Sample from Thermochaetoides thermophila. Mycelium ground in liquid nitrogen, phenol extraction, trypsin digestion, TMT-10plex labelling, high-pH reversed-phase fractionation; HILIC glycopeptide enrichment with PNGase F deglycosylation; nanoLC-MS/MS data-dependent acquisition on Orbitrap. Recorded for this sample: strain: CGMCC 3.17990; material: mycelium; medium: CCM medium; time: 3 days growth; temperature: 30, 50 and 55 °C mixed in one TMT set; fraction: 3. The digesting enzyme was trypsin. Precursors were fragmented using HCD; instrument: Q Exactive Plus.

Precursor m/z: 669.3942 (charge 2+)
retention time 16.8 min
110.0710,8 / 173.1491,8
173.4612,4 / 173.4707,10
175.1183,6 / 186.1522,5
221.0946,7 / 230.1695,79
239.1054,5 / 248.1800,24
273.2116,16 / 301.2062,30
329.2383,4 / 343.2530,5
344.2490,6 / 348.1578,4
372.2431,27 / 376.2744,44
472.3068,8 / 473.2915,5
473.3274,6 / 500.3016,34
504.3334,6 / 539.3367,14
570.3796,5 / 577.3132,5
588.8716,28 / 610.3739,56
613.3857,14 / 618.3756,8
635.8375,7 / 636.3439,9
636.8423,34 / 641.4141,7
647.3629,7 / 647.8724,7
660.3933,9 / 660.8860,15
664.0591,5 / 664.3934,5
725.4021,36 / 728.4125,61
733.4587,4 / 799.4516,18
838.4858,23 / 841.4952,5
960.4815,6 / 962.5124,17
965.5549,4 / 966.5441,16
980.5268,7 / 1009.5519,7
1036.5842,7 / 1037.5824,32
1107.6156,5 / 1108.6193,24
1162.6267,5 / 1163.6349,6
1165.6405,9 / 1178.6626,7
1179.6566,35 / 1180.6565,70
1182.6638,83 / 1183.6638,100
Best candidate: (tmt)-AAAVADYAK(tmt) (0.65); (tmt)-AAAVAYDAK(tmt) (0.10)
These differ by one swap of neighbours.
Assigned peaks for the leading candidate:
* 230.1695 = whole tag
* 273.2116 = a1
* 301.2062 = b1
* 344.2490 = a2
* 372.2431 = b2
* 376.2744 = y1
* 610.3739 = y3
* 613.3857 = b5
* 660.3933 = precursor-H2O(2+)
* 660.8860 = precursor-NH3(2+)
* 725.4021 = y4
* 728.4125 = b6
* 962.5124 = b8
* 966.5441 = y7
* 1037.5824 = y8